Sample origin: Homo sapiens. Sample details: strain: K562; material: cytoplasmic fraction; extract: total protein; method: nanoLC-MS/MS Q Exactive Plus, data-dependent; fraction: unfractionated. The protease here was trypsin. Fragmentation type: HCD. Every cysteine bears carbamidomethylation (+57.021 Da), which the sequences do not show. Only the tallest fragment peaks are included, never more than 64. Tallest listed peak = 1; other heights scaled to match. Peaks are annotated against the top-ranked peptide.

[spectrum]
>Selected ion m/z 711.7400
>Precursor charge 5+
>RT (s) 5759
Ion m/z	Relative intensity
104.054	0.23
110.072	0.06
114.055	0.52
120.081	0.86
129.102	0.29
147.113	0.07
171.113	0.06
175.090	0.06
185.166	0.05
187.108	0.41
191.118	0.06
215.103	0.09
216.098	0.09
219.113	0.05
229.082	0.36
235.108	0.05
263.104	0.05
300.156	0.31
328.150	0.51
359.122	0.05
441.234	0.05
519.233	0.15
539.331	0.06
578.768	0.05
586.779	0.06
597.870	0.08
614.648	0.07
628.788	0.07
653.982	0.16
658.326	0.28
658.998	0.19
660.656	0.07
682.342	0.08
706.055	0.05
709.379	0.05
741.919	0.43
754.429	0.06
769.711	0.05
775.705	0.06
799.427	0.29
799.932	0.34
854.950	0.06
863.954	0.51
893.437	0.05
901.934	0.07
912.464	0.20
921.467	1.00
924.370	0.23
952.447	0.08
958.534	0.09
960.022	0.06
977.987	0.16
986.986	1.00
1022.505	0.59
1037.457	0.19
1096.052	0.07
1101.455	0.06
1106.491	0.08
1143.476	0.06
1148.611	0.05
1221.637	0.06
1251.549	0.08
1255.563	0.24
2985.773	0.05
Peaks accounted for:
147.113 y1 +K
741.919 y13^2+
799.427 y14^2+ +D
863.954 y15^2+ +E
921.467 y16^2+ +D
614.648 y16^3+
986.986 y17^2+ +M
658.326 y17^3+
1022.505 y18^2+ +A
114.055 b1 +[Acetyl]-A
229.082 b2 +D
328.150 b3 +V
441.234 b4 +L
129.102 y1-H2O
854.950 y15-H2O^2+
912.464 y16-H2O^2+
977.987 y17-H2O^2+
300.156 a3
187.108 internal DV-CO
191.118 internal FA-CO
215.103 internal DV
219.113 internal FA
235.108 internal DF-CO
263.104 internal DF
359.122 internal GGED
104.054 immonium M
110.072 immonium H
120.081 immonium F
799.932 y14^2+ M+1
Candidate sequences:
  [Acetyl]-ADVLDLHEAGGEDFAMDEDGDESIHKLKEKAK (very likely, 90%)
Formula: C151H236N40O57S
Theoretical neutral mass: 3553.6519 Da
Precursor mass error: +3.3 ppm
From protein: RNA-binding protein 8A (RBM8A, Q9Y5S9)
Taxon: Homo sapiens